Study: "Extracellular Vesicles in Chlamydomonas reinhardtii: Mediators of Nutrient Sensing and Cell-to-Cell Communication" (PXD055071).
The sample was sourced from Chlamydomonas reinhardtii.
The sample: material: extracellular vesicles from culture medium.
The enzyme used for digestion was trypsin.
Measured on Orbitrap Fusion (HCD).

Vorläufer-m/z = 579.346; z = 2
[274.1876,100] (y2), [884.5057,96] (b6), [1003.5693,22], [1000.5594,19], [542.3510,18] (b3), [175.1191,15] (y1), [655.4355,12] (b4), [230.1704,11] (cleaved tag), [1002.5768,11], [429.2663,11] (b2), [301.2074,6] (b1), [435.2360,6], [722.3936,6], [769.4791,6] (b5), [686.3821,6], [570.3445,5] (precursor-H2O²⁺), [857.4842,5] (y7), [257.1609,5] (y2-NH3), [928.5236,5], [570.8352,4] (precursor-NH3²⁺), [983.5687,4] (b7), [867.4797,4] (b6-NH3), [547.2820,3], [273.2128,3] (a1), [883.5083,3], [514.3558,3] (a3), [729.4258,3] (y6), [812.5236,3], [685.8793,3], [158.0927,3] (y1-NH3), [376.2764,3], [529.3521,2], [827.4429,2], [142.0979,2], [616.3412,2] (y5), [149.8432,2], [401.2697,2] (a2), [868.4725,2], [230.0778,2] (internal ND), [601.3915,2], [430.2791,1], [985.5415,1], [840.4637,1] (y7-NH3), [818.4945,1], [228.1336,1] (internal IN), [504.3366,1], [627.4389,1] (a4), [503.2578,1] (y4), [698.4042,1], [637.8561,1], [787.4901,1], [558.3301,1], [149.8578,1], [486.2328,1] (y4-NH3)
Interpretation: (+229.16)-AQLINDVR (99%)
Calculated monoisotopic mass: 1156.6767 Da
Intensity explained: 74%
Observed mass: 1156.677 Da
Order not fixed by the main ion series: none